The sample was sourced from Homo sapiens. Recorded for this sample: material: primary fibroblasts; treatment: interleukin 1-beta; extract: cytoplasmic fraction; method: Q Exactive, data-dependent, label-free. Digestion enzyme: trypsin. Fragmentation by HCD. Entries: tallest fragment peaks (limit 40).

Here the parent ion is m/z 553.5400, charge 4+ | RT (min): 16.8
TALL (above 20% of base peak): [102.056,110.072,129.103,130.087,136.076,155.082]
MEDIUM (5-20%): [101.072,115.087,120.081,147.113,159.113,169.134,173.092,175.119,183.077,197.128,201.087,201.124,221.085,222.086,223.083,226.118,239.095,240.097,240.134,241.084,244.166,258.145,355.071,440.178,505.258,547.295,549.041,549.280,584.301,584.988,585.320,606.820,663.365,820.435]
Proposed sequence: QAEEIGEKLHRTELATQEK as its M+1 isotope
Conf.: 0.85
Lower-ranked matches: none found
Mods: none
Chemical formula: C93H156N28O34
Calculated mass: 2209.1339 Da
Intensity explained: 56%
Cleavages seen: 6 of 18
Source protein: Plectin (PLEC, Q15149)
Position in protein: 2546-2564
Protein's organism: Homo sapiens
Observed mass: 2210.131 Da (M+1 peak)
Assignments:
m/z 129.103: y1-H2O
m/z 110.072: imm H
m/z 102.056: imm E
m/z 130.087: y1-NH3
m/z 147.113: y1
m/z 663.365: y11(2+)
m/z 606.820: y10(2+)
m/z 101.072: a1
m/z 258.145: y2-H2O
m/z 183.077: b2-NH3
m/z 547.295: y14(3+)
m/z 585.320: y15(3+)+i
m/z 440.178: b4-H2O
m/z 820.435: y14(2+)
m/z 584.988: y15(3+)
m/z 549.041: precursor-NH3(4+)
m/z 505.258: y4